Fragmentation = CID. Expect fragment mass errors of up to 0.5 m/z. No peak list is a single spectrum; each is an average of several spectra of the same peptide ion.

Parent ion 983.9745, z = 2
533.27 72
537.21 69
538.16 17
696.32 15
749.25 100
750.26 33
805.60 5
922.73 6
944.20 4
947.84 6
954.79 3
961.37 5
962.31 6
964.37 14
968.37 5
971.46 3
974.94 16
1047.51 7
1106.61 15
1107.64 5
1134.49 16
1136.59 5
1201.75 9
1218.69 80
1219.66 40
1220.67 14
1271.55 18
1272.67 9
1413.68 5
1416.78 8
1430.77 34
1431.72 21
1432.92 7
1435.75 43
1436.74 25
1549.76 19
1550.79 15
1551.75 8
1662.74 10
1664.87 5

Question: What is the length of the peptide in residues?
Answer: It has 14 residues.

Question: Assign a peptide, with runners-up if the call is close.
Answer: [iTRAQ8plex]-IDYHSNAIPDMAC[Carbamidomethyl]R (confident, 99%)

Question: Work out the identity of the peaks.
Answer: 537.21 [y4] | 749.25 [y6 +PD] | 1047.51 [y9 +NAI] | 1134.49 [y10 +S] | 1271.55 [y11 +H] | 1549.76 [y13 +DY] | 533.27 [b2 +[iTRAQ8plex]-ID] | 696.32 [b3 +Y] | 1218.69 [b8] | 1430.77 [b10 +PD] | 1201.75 [b8-NH3] | 1413.68 [b10-NH3] | 974.94 [prec-H2O^2+] | 538.16 [y4 isotope] | 750.26 [y6 isotope] | 1219.66 [b8 isotope] | 1272.67 [y11 isotope] | 1431.72 [b10 isotope] | 1550.79 [y13 isotope]

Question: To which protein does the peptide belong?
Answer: Threonine synthase 1, chloroplastic (TS1, Q9S7B5), residues 483 to 496.

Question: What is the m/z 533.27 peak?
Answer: The ion observed at m/z 533.27 is b2. It represents the first 2 residues (ID), charge 1+.

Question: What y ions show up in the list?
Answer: y4, y6, y9, y10, y11 and y13.

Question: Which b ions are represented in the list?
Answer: b2, b3, b8 and b10.